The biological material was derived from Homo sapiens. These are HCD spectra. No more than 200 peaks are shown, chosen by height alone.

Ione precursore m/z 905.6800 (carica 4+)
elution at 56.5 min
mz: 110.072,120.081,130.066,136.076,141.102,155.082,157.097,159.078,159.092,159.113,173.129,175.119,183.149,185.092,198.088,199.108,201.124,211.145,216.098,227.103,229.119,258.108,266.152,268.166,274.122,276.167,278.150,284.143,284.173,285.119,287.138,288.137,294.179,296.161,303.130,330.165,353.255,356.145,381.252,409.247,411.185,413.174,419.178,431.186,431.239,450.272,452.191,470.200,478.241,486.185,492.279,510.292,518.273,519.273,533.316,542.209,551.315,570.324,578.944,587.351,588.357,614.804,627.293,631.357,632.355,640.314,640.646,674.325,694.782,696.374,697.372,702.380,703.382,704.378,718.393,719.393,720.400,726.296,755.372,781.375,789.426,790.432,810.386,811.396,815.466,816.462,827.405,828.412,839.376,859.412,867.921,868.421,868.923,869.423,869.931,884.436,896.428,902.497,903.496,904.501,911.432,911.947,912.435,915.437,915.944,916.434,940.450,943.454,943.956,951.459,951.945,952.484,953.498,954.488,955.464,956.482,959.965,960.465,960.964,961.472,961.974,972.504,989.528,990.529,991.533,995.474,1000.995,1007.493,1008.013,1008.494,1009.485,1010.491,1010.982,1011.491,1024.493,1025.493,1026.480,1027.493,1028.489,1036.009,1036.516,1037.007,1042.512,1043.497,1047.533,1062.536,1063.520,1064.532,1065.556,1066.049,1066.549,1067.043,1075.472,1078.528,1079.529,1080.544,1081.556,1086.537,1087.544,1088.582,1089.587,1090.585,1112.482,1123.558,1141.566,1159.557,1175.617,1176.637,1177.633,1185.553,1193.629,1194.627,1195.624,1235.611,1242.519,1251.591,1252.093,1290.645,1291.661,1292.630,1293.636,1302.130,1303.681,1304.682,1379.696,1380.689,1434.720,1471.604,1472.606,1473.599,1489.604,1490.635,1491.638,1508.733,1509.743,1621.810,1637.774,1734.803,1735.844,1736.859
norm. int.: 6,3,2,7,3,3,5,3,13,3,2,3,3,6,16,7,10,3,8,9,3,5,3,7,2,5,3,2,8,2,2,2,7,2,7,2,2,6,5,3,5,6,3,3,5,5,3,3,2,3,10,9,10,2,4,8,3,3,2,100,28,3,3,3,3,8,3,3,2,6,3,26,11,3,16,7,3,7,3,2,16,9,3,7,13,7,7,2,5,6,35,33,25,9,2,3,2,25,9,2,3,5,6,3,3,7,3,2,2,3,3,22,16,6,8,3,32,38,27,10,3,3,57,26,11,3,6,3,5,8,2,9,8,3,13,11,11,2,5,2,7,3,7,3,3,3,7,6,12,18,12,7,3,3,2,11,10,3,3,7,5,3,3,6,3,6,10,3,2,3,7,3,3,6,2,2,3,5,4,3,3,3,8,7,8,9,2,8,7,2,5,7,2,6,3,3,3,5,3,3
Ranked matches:
#1 LTC[Carbamidomethyl]SVPWAC[Carbamidomethyl]EQGTPPTITWMGASVSSLDPTITR 0.90
Theoretical neutral mass: 3618.7157 Da; Bond coverage: 14 of 32; Protein match: Sialic acid-binding Ig-like lectin 12 (SIGLEC12, Q96PQ1); Measured neutral mass: 3618.691 Da
Interpreted peaks: y5 587.351; y9 989.528; y18-NH3 2+ M+1 960.465; y18-NH3 2+ 959.965; y5 M+1 588.357; y18-NH3 2+ M+2 960.964; y9 M+1 990.529; y6 702.380; y8 902.497; y20 2+ M+1 1066.049; int GAS-H2O 198.088; imm W 159.092; y7 815.466; y20 2+ 1065.556; y20 2+ M+2 1066.549; y9 M+2 991.533; y6 M+1 703.382; y18-NH3 2+ M+3 961.472; y11 1175.617; int PPTIT 510.292; y8 M+1 903.496; y13 1303.681; y19-NH3 2+ 1008.494; b6-H2O 640.314; int GAS 216.098; y10 1088.582; b13 1490.635; y20 2+ M+3 1067.043; y5 2+ 294.179; y7 M+1 816.462; y13 M+1 1304.682; int PPTITW 696.374; y2 276.167; y10 M+1 1089.587; y19-H2O 2+ 1008.013; int TPP-H2O 278.150; y10 M+2 1090.585; int TWM 419.178; y9-NH3 972.504; b8 915.437; int PPTI 409.247; y1 175.119; int PPTITW M+1 697.372; b9 1075.472; y5-NH3 570.324; y8 M+2 904.501; b13 M+1 1491.638; int TPP 296.161; y14 1434.720